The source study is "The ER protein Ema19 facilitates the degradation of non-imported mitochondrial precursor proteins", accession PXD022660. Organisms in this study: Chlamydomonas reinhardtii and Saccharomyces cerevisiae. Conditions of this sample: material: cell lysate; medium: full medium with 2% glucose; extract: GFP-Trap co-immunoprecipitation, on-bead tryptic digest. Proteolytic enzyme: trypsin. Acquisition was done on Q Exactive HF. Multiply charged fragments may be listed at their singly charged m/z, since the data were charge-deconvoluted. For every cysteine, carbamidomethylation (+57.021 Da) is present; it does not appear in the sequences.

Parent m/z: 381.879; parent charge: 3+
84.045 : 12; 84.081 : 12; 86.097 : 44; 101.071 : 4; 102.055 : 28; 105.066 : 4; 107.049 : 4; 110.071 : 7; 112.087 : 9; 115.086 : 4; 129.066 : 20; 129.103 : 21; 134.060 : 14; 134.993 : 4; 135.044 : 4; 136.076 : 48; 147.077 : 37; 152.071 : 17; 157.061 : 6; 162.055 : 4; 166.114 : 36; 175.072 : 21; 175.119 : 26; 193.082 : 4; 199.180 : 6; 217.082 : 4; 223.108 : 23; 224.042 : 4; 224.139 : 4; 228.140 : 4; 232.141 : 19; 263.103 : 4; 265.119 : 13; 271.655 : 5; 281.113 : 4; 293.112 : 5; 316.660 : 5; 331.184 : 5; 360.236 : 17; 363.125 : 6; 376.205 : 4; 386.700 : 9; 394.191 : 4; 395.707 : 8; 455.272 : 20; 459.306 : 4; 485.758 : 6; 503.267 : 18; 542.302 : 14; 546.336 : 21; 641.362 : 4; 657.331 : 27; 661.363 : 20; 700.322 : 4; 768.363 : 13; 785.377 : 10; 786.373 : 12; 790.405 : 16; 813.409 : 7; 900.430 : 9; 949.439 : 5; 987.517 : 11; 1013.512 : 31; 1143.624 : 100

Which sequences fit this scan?
IIREEGDRR
Match probability: 90%

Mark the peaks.
84.045: imm(E-H2O), 86.097: imm(L/I), 102.055: imm(E), 112.087: imm(R-NH3), 166.114: y2^2+, 175.119: y1, 199.180: a2, 316.660: y5^2+, 376.205: prec-NH3^3+, 503.267: y4, 641.362: b5, 813.409: b7, 900.430: y7-NH3, 1013.512: y8-NH3, 1143.624: prec

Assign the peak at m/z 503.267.
m/z 503.267: y4, the last 4 residues (GDRR), charge 1+.

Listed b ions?
b5 and b7.

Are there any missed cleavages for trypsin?
2, on the C-terminal side of R3 and R8.

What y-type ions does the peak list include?
y1, y2, y4 and y5.